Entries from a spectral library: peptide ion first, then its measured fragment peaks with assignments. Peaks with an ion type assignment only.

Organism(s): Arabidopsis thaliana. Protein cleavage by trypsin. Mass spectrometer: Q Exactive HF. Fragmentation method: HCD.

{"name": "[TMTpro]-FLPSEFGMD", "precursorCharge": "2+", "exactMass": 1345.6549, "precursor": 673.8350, "m_z": [102.055, 104.053, 120.081, 161.074, 167.081, 185.092, 189.069, 205.097, 217.082, 265.085, 296.124, 305.214, 314.134, 424.287, 452.283, 537.372, 565.366, 731.440, 749.451, 850.497, 860.482, 878.493, 1025.564, 1082.586], "h": [23, 48, 100, 18, 11, 6, 13, 6, 5, 12, 10, 17, 7, 15, 67, 11, 99, 15, 15, 8, 5, 43, 4, 4], "ann": ["imm. E", "imm. M", "imm. F", "internal GM-CO", "internal PS-H2O", "internal PS", "internal GM", "internal FG", "internal SE", "y2", "internal PSE-H2O", "intact tag", "internal PSE", "a1", "b1", "a2", "b2", "b4-H2O", "b4", "a5", "b5-H2O", "b5", "b6", "b7"]}
Confidence in the match: confident, 99%

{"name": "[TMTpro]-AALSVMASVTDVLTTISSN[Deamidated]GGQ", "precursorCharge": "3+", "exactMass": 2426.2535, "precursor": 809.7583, "m_z": [104.053, 147.076, 159.076, 187.071, 187.107, 204.098, 288.156, 316.150, 358.136, 376.145, 376.252, 429.231, 447.287, 463.178, 532.199, 550.209, 560.373, 629.393, 647.403, 728.462, 746.472, 877.513, 948.546, 1017.570], "h": [52, 43, 6, 12, 11, 25, 6, 12, 7, 29, 8, 7, 15, 20, 7, 17, 20, 47, 53, 29, 100, 29, 23, 32], "ann": ["imm. M", "y1", "internal AS", "y2-NH3", "internal SV", "y2", "internal SVT", "internal VTD", "y4-H2O", "y4", "b1", "internal TDVL", "b2", "y5", "y6-H2O", "y6", "b3", "b4-H2O", "b4", "b5-H2O", "b5", "b6", "b7", "b8-H2O"]}
Confidence in the match: fairly confident, 95%